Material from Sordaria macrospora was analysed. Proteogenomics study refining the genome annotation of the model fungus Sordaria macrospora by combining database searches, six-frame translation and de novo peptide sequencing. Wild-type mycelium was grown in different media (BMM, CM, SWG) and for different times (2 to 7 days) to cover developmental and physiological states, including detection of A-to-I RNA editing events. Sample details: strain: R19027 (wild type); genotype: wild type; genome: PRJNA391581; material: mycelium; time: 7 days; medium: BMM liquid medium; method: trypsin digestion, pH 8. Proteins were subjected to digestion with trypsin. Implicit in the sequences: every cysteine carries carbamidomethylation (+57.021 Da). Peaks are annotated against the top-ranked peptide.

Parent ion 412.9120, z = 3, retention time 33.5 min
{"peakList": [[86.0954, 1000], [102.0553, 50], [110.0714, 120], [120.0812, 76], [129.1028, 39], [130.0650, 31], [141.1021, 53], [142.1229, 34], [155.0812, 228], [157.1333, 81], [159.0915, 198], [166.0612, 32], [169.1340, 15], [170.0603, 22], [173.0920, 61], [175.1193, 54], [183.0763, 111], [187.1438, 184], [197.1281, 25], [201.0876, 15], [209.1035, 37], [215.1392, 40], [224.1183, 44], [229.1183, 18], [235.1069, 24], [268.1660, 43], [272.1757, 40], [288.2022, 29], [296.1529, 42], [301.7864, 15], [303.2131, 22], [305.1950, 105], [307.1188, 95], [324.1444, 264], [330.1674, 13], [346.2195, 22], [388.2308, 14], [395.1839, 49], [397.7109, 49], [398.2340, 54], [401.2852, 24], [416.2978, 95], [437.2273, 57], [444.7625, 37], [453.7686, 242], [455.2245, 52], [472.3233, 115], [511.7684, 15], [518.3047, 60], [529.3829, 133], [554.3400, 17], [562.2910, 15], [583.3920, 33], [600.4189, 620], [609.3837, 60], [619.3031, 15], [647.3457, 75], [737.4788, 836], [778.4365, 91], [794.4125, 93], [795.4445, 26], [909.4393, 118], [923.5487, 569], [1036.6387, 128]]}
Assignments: 303.2131 -> y2, 416.2978 -> y3, 529.3829 -> y4, 600.4189 -> y5, 737.4788 -> y6, 923.5487 -> y7, 1036.6387 -> y8, 346.2195 -> y8^3, 554.3400 -> y9^2, 201.0876 -> b2, 129.1028 -> y1-H2O, 583.3920 -> y5-NH3, 453.7686 -> y7-NH3^2, 183.0763 -> b2-H2O, 619.3031 -> b5-H2O, 102.0553 -> a1, 173.0920 -> a2, 209.1035 -> internal HA, 296.1529 -> internal WH-CO, 324.1444 -> internal WH, 395.1839 -> internal WHA, 437.2273 -> internal IWH, 86.0954 -> L/I immonium, 110.0714 -> H immonium, 159.0915 -> W immonium
Best match: EAIWHAIIRK
How sure: 0.99
PTMs: none; Theoretical neutral mass: 1235.7139 Da; Precursor error: +0.2 ppm; Intensity explained: 68%; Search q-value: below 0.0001; Protein: Sulfate adenylyltransferase (MET3, A0A8S8ZFK8); Residues: 272-281; Taxon: Sordaria macrospora; Neutral mass: 1235.714 Da; Residues whose order the peaks leave open: R9-K10
Further peaks fit a co-eluting peptide: LTLDFETNKR (3+, m/z 412.89): 175.1193 -> y1, 215.1392 -> b2, 518.3047 -> y4, 647.3457 -> y5, 794.4125 -> y6, 909.4393 -> y7